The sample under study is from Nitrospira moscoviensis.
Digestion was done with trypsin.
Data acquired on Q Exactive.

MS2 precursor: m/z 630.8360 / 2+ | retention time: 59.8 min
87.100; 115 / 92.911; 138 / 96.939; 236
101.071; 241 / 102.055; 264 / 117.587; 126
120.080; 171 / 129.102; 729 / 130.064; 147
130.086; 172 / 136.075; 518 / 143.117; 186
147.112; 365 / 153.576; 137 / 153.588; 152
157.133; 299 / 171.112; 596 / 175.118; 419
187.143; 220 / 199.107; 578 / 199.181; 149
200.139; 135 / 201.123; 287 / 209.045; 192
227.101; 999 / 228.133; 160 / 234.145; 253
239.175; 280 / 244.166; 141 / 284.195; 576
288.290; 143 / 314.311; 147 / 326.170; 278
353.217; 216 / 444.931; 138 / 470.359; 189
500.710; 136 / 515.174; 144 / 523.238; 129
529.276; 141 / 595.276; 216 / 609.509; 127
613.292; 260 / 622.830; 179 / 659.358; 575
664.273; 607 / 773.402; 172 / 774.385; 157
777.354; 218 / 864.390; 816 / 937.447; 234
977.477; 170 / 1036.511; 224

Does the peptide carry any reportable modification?
No modifications to list.

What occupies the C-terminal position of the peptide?
K (lysine).

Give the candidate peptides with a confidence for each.
  IGLLSIGEEDSK | 99%

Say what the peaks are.
imm E (102.055), y1-H2O (129.102), y1-NH3 (130.086), a2 (143.117), y1 (147.112), b2 (171.112), y2 (234.145), b3 (284.195), y6 (664.273), y7 (777.354), y8 (864.390), y9 (977.477)

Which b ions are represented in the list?
b2 and b3.

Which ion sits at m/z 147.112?
m/z 147.112, ion y1, the last residue (K), charge 1+.